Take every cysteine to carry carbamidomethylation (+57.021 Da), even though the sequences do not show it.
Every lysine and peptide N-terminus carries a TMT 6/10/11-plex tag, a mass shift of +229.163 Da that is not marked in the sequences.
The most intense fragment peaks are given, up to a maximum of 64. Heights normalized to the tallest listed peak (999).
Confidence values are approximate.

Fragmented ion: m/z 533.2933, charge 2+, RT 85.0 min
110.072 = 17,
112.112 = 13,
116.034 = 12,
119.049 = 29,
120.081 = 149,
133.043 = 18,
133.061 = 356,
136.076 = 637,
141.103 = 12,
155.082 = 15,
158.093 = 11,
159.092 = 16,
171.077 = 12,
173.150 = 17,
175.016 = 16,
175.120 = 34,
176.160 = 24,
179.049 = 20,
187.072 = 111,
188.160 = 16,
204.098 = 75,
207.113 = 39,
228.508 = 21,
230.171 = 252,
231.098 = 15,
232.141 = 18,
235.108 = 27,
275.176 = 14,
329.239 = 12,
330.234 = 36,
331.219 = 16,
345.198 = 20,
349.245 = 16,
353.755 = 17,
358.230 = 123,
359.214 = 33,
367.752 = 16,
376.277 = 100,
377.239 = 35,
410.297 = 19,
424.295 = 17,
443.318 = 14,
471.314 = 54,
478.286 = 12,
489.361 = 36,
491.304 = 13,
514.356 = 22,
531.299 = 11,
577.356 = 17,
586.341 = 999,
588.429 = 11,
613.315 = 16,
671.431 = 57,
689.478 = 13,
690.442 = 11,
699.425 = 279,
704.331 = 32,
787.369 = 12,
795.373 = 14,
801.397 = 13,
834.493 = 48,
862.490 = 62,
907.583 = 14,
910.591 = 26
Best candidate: QLDIYAN [almost certain]
Mods: only the fixed ones; Formula: C45[13C]4H77N10[15N]O15; Calculated monoisotopic mass: 1064.5705 Da; Error: +1.4 ppm; Backbone bonds with an ion: 6 of 6; Organism: Saccharomyces cerevisiae; Measured neutral mass: 1064.572 Da; Termini: one end was not made by the enzyme; Residues the ladder does not order: none
Peaks accounted for:
110.072 = 17 <unknown>,
112.112 = 13 <unknown>,
116.034 = 12 <y1-17>,
119.049 = 29 <unknown>,
120.081 = 149 <unknown>,
133.043 = 18 <unknown>,
133.061 = 356 <y1>,
136.076 = 637 <imm. Y>,
141.103 = 12 <unknown>,
155.082 = 15 <unknown>,
158.093 = 11 <unknown>,
159.092 = 16 <unknown>,
171.077 = 12 <unknown>,
173.150 = 17 <unknown>,
175.016 = 16 <unknown>,
175.120 = 34 <unknown>,
176.160 = 24 <unknown>,
179.049 = 20 <unknown>,
187.072 = 111 <y2-17>,
188.160 = 16 <unknown>,
204.098 = 75 <y2>,
207.113 = 39 <YA-28 internal>,
228.508 = 21 <unknown>,
230.171 = 252 <whole tag>,
231.098 = 15 <unknown>,
232.141 = 18 <unknown>,
235.108 = 27 <YA internal>,
275.176 = 14 <unknown>,
329.239 = 12 <unknown>,
330.234 = 36 <a1>,
331.219 = 16 <unknown>,
345.198 = 20 <unknown>,
349.245 = 16 <unknown>,
353.755 = 17 <unknown>,
358.230 = 123 <b1>,
359.214 = 33 <unknown>,
367.752 = 16 <unknown>,
376.277 = 100 <unknown>,
377.239 = 35 <unknown>,
410.297 = 19 <unknown>,
424.295 = 17 <unknown>,
443.318 = 14 <a2>,
471.314 = 54 <b2>,
478.286 = 12 <unknown>,
489.361 = 36 <unknown>,
491.304 = 13 <unknown>,
514.356 = 22 <unknown>,
531.299 = 11 <unknown>,
577.356 = 17 <unknown>,
586.341 = 999 <b3>,
588.429 = 11 <unknown>,
613.315 = 16 <unknown>,
671.431 = 57 <a4>,
689.478 = 13 <unknown>,
690.442 = 11 <unknown>,
699.425 = 279 <b4>,
704.331 = 32 <unknown>,
787.369 = 12 <unknown>,
795.373 = 14 <unknown>,
801.397 = 13 <unknown>,
834.493 = 48 <a5>,
862.490 = 62 <b5>,
907.583 = 14 <unknown>,
910.591 = 26 <unknown>

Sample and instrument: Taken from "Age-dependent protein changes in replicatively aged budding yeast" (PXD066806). Sample origin: Saccharomyces cerevisiae. The sample: strain: BY4743 (diploid); material: isolated nuclei. Protein digestion was performed with trypsin. Acquisition instrument: Q Exactive.